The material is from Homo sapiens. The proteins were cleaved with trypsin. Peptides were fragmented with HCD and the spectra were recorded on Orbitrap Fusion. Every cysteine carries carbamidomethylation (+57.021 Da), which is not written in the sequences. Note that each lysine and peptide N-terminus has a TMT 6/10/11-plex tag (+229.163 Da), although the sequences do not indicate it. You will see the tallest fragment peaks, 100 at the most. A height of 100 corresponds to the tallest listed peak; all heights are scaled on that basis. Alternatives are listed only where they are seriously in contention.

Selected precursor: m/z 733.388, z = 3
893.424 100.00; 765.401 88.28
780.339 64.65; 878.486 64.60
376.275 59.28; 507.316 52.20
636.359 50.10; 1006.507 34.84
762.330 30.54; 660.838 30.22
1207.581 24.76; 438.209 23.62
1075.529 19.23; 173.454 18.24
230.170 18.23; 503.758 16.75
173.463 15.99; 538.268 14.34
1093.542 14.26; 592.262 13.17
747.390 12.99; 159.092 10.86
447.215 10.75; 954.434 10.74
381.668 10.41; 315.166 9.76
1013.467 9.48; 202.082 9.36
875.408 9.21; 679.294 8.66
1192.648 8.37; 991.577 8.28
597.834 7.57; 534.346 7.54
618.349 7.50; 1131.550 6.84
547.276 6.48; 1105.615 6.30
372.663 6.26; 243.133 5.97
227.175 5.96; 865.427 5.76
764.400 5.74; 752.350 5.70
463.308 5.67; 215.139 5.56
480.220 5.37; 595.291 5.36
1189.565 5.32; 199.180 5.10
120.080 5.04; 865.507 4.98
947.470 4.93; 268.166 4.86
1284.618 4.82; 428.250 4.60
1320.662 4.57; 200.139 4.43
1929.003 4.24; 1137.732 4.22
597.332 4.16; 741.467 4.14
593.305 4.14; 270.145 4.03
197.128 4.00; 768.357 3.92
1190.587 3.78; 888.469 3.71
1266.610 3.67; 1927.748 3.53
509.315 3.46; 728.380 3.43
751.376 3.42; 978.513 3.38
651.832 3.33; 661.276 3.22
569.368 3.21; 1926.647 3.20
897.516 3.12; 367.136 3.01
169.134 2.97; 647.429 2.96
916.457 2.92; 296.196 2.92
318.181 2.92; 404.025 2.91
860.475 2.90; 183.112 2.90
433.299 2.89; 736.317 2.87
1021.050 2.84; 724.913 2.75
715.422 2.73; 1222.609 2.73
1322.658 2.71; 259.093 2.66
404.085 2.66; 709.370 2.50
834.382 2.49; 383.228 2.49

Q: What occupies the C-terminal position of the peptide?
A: Residue: lysine (K).

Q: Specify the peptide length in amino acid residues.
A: 15 residues.

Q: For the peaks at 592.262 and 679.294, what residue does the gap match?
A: Gap 87.032: serine (S), residue mass 87.032.

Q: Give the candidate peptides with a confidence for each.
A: CSDSTLLSNLLEEMK
Estimated confidence: near certain
Runners-up: none close

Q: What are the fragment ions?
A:
int(TL-H2O) 197.128
int(LL-CO) 199.180
int(SN) 202.082
int(TL) 215.139
int(LL) 227.175
cleaved tag 230.170
int(LE) 243.133
int(EE) 259.093
int(LSN) 315.166
y1 376.275
int(LLSN) 428.250
y2 507.316
b3 592.262
y3-H2O 618.349
y3 636.359
b4-H2O 661.276
b4 679.294
y4-H2O 747.390
a5 752.350
b5-H2O 762.330
y4 765.401
b5 780.339
y5-H2O 860.475
a6 865.427
b6-H2O 875.408
y5 878.486
b6 893.424
a7 978.513
y6 991.577
b7 1006.507
b8-H2O 1075.529
b8 1093.542
y7 1105.615
b9-H2O 1189.565
y8 1192.648
b9 1207.581
b10 1320.662

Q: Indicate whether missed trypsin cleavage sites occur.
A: Zero.

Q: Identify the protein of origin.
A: AP-3 complex subunit delta-1 (AP3D1, O14617), residues 1133 to 1147.

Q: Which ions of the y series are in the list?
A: y1, y2, y3, y4, y5, y6, y7 and y8.

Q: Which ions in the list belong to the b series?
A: b3, b4, b5, b6, b7, b8, b9 and b10.